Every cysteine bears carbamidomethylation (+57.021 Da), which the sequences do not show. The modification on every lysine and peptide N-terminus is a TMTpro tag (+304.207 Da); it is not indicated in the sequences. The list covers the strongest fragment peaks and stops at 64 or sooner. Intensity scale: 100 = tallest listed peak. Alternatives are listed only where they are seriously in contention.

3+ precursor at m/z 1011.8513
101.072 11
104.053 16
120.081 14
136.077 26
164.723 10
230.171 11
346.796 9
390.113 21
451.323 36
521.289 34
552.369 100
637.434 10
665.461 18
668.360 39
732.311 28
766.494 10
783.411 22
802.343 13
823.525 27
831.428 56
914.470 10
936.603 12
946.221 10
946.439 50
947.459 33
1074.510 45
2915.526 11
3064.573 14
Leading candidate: TDFYDQCNDVGLMAYLGTITK (0.99)
Modified residues: only the fixed ones
Molecular formula: C122[13C]14H211N27[15N]4O42S2
Calculated monoisotopic mass: 3032.5120 Da
Precursor error: +6.6 ppm
Matched intensity: 71%
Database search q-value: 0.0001
Source protein: COP9 signalosome complex subunit 6 (Cops6, O88545)
Location: 274-294
Measured neutral mass: 3032.532 Da
Stretches of unproven order: T1-D2, C7-Y15
Peak labels:
101.072 11 imm. Q
104.053 16 imm. M
120.081 14 imm. F
136.077 26 imm. Y
164.723 10 unknown
230.171 11 unknown
346.796 9 unknown
390.113 21 unknown
451.323 36 y1+
521.289 34 b2+
552.369 100 y2+
637.434 10 unknown
665.461 18 y3+
668.360 39 b3+
732.311 28 unknown
766.494 10 y4+
783.411 22 unknown
802.343 13 unknown
823.525 27 y5+
831.428 56 b4+
914.470 10 unknown
936.603 12 y6+
946.221 10 unknown
946.439 50 b5+
947.459 33 unknown
1074.510 45 b6+
2915.526 11 unknown
3064.573 14 unknown

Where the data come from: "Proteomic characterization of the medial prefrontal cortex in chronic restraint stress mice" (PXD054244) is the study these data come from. Organism: Mus musculus. Experimental condition: material: medial prefrontal cortex. Enzyme: trypsin. Which instrument? Orbitrap Fusion Lumos.